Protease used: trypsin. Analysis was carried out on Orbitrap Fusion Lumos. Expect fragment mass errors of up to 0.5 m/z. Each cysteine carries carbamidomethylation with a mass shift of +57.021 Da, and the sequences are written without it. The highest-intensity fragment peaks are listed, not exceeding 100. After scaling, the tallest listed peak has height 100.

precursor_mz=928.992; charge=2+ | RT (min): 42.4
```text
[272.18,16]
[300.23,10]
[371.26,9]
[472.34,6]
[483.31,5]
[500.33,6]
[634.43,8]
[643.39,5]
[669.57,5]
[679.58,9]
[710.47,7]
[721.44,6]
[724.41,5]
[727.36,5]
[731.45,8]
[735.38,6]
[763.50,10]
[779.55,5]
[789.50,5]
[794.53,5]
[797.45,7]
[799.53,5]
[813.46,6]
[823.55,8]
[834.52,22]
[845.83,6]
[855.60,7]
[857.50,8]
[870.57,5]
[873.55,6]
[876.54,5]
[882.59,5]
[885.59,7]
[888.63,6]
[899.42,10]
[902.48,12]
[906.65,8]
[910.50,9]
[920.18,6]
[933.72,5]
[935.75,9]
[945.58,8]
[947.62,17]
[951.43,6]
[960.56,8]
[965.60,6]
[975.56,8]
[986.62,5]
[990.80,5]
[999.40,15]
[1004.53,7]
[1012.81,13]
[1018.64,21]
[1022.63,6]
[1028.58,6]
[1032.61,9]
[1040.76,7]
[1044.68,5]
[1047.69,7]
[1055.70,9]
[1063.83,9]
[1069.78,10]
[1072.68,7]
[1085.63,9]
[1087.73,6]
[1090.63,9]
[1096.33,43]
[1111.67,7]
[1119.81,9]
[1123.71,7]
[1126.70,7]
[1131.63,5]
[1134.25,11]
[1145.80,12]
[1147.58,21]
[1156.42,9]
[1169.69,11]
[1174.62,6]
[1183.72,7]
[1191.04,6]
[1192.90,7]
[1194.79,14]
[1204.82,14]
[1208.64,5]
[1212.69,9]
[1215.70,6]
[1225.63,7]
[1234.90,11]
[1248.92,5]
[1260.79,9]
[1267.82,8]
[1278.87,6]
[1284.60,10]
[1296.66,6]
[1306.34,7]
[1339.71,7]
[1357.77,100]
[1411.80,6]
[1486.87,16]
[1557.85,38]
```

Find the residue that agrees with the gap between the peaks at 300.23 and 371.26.
That is a gap of 71.03, so it matches alanine (A) (residue mass 71.04).

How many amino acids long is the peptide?
Its length is 17 residues.

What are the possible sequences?
WIAEPLEALAESTASIR [very strong]

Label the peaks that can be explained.
a2 272.18
b2 300.23
b3 371.26
a4 472.34
b4 500.33
y6 634.43
y13++ 679.58
b6 710.47
y7 763.50
y15++ 779.55
y8 834.52
a8 882.59
b8 910.50
precursor-H2O++ 920.18
y9 947.62
y10 1018.64
y11 1147.58
y12 1260.79
y13-H2O 1339.71
y13 1357.77
b13 1411.80
y14 1486.87
y15 1557.85

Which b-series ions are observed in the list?
b2, b3, b4, b6, b8 and b13.

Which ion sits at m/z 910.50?
m/z 910.50 is b8: the first 8 residues (WIAEPLEA), charge 1+.